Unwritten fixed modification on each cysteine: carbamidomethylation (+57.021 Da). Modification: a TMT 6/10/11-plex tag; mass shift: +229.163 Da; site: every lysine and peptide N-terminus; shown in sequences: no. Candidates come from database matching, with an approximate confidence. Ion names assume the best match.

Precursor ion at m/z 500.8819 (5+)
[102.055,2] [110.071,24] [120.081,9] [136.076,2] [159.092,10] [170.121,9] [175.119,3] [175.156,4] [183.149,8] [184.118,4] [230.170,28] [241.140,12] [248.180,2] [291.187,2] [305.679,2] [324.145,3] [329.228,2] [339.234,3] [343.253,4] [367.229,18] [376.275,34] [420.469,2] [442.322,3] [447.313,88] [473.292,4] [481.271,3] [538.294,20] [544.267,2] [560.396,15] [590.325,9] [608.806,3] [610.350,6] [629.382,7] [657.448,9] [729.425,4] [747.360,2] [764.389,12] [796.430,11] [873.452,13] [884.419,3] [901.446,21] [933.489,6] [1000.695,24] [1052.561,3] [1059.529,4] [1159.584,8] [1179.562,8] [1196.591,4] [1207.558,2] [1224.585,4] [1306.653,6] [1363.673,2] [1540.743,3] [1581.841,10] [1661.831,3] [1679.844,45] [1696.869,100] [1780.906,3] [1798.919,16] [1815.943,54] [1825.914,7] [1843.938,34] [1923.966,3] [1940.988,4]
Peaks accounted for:
y1 376.275
y2 447.313
y3 560.396
y4 657.448
y4++ 329.228
b1 367.229
b1++ 184.118
b2 481.271
b2++ 241.140
b3 538.294
b5 764.389
b6 901.446
b7++ 544.267
b8 1224.585
b9 1581.841
b10 1696.869
b11 1843.938
b12 1940.988
b5-NH3 747.360
b6-NH3 884.419
b8-NH3 1207.558
b10-NH3 1679.844
b11-H2O 1825.914
b12-NH3 1923.966
a1 339.234
a6 873.452
a8 1196.591
a11 1815.943
int(HW) 324.145
int(KD) 473.292
int(HKD) 610.350
int(WHKD) 796.430
immonium E 102.055
immonium H 110.071
immonium F 120.081
immonium W 159.092
tag ion 230.170
Suggested sequence: HNGPEHWHKDFPIAK
Match probability: 0.99
Modified residues: only the fixed ones
Elemental formula: C108[13C]12H177N28[15N]3O27
Mass error: -0.5 ppm
Cleavages seen: 13 of 14
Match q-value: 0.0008
Protein match: Carbonic anhydrase 2 (CA2, P00918)
Position in protein: 10-24
Taxon: Homo sapiens
Order taken from the database: P4-E5

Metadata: Biological source: Homo sapiens. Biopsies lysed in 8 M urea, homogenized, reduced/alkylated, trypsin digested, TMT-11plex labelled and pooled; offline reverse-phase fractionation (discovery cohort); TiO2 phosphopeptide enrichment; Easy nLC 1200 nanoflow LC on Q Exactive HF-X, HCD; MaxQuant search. The sample: material: esophageal biopsy; multiplexed: Barrett's esophagus, paired adjacent normal and non-Barrett's control biopsies. Cleaved with trypsin. Instrument: Q Exactive HF-X. Fragment m/z values are singly charged equivalents where a charge could be assigned, and as recorded otherwise.